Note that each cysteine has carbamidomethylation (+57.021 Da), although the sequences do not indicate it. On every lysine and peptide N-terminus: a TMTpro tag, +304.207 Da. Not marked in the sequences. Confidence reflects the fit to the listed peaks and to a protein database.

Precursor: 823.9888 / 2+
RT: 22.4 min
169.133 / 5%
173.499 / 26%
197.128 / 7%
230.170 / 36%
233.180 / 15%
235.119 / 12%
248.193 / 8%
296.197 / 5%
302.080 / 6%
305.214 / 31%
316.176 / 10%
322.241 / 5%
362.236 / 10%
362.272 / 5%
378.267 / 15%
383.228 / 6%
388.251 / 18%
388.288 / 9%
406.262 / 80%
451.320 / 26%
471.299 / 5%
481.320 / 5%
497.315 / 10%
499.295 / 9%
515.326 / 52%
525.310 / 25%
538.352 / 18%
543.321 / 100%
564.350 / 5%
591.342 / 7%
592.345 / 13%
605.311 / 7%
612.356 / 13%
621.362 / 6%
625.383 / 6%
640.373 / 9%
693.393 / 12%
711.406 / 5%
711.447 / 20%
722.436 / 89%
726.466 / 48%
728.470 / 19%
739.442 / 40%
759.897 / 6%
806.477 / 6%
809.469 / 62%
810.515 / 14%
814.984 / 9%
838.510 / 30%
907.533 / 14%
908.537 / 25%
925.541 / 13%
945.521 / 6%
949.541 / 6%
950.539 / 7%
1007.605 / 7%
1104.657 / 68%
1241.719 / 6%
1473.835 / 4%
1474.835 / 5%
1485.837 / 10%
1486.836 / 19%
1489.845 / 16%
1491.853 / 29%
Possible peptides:
  THPVVSPSSK: near certain, 99%
Modifications: only the fixed ones; Molecular formula: C61[13C]14H125N15[15N]4O21; Error: -1.1 ppm; Intensity explained: 67%; Measured neutral mass: 1645.963 Da
Peak identities:
169.133 / 5% <int PV-CO>
173.499 / 26% <none>
197.128 / 7% <int PV>
230.170 / 36% <none>
233.180 / 15% <none>
235.119 / 12% <int HP>
248.193 / 8% <none>
296.197 / 5% <int PVV>
302.080 / 6% <none>
305.214 / 31% <whole tag>
316.176 / 10% <none>
322.241 / 5% <none>
362.236 / 10% <none>
362.272 / 5% <none>
378.267 / 15% <a1>
383.228 / 6% <int PVVS>
388.251 / 18% <none>
388.288 / 9% <none>
406.262 / 80% <b1>
451.320 / 26% <y1>
471.299 / 5% <none>
481.320 / 5% <none>
497.315 / 10% <none>
499.295 / 9% <none>
515.326 / 52% <a2>
525.310 / 25% <b2-H2O>
538.352 / 18% <y2>
543.321 / 100% <b2>
564.350 / 5% <none>
591.342 / 7% <none>
592.345 / 13% <none>
605.311 / 7% <none>
612.356 / 13% <y9-H2O(2+)>
621.362 / 6% <y9(2+)>
625.383 / 6% <y3>
640.373 / 9% <b3>
693.393 / 12% <none>
711.406 / 5% <none>
711.447 / 20% <a4>
722.436 / 89% <y4>
726.466 / 48% <none>
728.470 / 19% <none>
739.442 / 40% <b4>
759.897 / 6% <none>
806.477 / 6% <none>
809.469 / 62% <y5>
810.515 / 14% <a5>
814.984 / 9% <prec-H2O(2+)>
838.510 / 30% <b5>
907.533 / 14% <b6-H2O>
908.537 / 25% <y6>
925.541 / 13% <b6>
945.521 / 6% <none>
949.541 / 6% <none>
950.539 / 7% <none>
1007.605 / 7% <y7>
1104.657 / 68% <y8>
1241.719 / 6% <y9>
1473.835 / 4% <none>
1474.835 / 5% <none>
1485.837 / 10% <none>
1486.836 / 19% <none>
1489.845 / 16% <none>
1491.853 / 29% <none>

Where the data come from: The analysed material came from Rattus norvegicus. Experimental condition: material: whole brain. The proteins underwent trypsin digestion. The peptide ions were fragmented by HCD; the mass spectrometer was Orbitrap Fusion.